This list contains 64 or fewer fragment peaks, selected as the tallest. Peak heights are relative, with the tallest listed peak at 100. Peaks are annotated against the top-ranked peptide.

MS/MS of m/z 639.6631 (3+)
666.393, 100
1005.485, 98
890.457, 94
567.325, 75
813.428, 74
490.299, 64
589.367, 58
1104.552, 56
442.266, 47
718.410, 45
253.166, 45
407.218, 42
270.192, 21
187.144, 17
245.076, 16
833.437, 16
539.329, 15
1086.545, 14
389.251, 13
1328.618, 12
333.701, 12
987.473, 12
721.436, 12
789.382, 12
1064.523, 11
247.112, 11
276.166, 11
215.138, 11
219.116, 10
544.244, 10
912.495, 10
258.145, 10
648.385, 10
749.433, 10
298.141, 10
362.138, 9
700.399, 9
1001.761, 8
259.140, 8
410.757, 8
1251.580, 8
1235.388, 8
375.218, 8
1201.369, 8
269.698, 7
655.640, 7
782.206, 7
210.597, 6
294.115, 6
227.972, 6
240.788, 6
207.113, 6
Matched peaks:
276.166: y2
389.251: y3
490.299: y4
589.367: y5
718.410: y6
833.437: y7
890.457: y8
1005.485: y9
1104.552: y10
1251.580: y11
270.192: b2
567.325: b5
666.393: b6
333.701: b6^2
813.428: b7
407.218: b7^2
912.495: b8
1328.618: b12
259.140: y2-17
700.399: y6-18
987.473: y9-18
1086.545: y10-18
253.166: b2-17
648.385: b6-18
749.433: b7-64
539.329: a5
187.144: int(TL-28)
215.138: int(TL)
219.116: int(VM[Oxidation]-28)
245.076: int(DE)
247.112: int(VM[Oxidation])
298.141: int(PAE)
362.138: int(M[Oxidation]VD)
544.244: int(PAEVM[Oxidation])
Top candidate: LRPAEVM[Oxidation]VDGDEVTLTR
Match confidence: confident
PTMs: oxidation on M7
Elemental formula: C80H137N23O29S
Calculated mass: 1915.9673 Da
Precursor mass error: +0.1 ppm
Backbone bonds with an ion: 12 of 16
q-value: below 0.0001
Taxon: Chlorobaculum tepidum
Neutral mass: 1915.967 Da
Order not fixed by the main ion series: L1-R2, P3-E5, T16-R17

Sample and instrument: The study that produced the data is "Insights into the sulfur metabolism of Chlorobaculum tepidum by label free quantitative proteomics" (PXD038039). The sample was prepared from Chlorobaculum tepidum TLS. Digestion enzyme: trypsin. Tandem mass spectra were obtained by HCD.